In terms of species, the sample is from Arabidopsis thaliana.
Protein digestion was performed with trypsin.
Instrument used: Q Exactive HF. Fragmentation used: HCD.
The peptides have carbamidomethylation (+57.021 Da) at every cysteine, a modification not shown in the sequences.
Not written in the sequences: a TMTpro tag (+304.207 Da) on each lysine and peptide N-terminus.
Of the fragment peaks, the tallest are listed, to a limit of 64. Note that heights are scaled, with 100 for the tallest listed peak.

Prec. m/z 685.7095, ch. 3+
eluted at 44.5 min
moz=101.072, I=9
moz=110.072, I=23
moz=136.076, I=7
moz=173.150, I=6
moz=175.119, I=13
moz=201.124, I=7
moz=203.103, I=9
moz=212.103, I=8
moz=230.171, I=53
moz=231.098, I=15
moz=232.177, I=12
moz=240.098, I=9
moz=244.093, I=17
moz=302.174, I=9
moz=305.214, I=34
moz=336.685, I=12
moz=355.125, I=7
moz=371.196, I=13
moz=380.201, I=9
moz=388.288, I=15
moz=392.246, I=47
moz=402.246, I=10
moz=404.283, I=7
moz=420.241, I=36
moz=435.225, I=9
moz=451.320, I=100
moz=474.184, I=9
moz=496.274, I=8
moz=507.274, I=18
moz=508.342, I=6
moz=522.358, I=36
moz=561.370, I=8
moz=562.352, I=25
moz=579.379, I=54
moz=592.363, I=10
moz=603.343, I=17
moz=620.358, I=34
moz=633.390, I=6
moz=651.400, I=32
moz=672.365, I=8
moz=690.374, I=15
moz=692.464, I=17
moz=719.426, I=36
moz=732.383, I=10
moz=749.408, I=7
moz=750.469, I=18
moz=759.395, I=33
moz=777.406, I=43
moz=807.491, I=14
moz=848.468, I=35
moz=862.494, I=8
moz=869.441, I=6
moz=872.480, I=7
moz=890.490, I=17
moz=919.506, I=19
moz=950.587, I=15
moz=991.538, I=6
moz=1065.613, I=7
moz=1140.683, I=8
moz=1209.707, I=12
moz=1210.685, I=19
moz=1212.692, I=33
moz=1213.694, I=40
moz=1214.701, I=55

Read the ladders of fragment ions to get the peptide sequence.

The uncharged mass of the precursor at m/z 685.7095 (3+) is 2054.107 Da.

y series from the C-terminal end, starting value H2O + H+ (19.018):
y1 451.320: +432.302 = K(+304.21)
y2 579.379: +128.059 = Q
y3 692.464: +113.085 = L/I
y4 807.491: +115.027 = D
Gap between the last y ion and the whole peptide (MH+): 1247.62 = a gap, not read here

Beginning at a proton (1.007), read the b ions from the N-terminus:
b1 392.246: +391.239 = S with the terminal +304.21
b3 603.343: +211.097 = possibly N + P
b4 690.374: +87.031 = S
b5 777.406: +87.032 = S
b6 890.490: +113.084 = L/I
b7 991.538: +101.048 = T

b 991.538 plus y 807.491 differs from the neutral mass plus two protons by 257.09 = possibly C(+57.02) + P, or E + Q

These singly charged ions give only part of the sequence: S{211.097}SSLT{257.09}DLQK. L is written for L/I.

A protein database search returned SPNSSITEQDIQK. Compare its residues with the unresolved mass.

The gap of 211.097 is PN, calculated 211.096.
The gap of 257.09 is EQ, calculated 257.101.
Its calculated mass is 2054.114 Da, and the precursor gives 2054.107.

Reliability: very high, 99%
Explained peaks: 451.320: y1, 579.379: y2, 392.246: b1, 777.406: b5, 305.214: tag ion, 759.395: b5-18, 562.352: y2-17, 603.343: b3, 890.490: b6, 692.464: y3, 690.374: b4, 807.491: y4, 101.072: immonium Q, 474.184: int. TEQD, 672.365: b4-18, 561.370: y2-18, 862.494: a6, 872.480: b6-18, 749.408: a5, 991.538: b7
Likely interfering peptide: DSLVEAK, charge 2, m/z 685.41; its peaks: 507.274: b2, 522.358: y2, 620.358: b3, 651.400: y3, 719.426: b4, 750.469: y4, 848.468: b5, 919.506: b6, 950.587: y6